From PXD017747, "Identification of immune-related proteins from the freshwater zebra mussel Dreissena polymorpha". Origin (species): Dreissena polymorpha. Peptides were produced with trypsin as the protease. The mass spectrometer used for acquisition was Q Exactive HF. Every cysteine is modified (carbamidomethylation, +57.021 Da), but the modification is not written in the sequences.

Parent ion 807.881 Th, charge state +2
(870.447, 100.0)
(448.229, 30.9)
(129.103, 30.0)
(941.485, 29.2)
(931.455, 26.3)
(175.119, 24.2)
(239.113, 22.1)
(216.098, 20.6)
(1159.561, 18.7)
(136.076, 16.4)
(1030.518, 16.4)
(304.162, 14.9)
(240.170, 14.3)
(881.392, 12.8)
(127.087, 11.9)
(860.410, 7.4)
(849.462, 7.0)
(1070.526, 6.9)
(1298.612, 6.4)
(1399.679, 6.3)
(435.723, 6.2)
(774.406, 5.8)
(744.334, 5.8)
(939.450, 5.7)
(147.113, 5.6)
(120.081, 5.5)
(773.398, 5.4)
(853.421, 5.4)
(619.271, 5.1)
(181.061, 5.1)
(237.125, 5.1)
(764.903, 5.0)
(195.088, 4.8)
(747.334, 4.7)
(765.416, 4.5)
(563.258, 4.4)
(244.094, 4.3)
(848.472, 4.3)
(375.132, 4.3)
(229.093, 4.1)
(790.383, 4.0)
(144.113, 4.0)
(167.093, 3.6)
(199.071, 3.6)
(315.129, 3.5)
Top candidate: SQTNNEAPPIDWSR - almost certain
Modified residues: none; Theoretical neutral mass: 1613.7434 Da; Share of listed intensity explained: 47%; Cleavages seen: 9 of 13; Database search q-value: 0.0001; From protein: FAD/NAD(P)-binding domain-containing protein (DPMN_108147, A0A9D4K8C9); Protein positions: 184-197; Organism: Dreissena polymorpha; Stretches of unproven order: S1-Q2, P9-I10, W12-S13
Annotated peaks:
175.119,y_1
448.229,y_3
563.258,y_4
773.398,y_6
870.447,y_7
435.723,y_7++
941.485,y_8
1070.526,y_9
1298.612,y_11
216.098,b_2
853.421,y_7-NH3
199.071,b_2-NH3
229.093,internal-NN
244.094,internal-NE
315.129,internal-NEA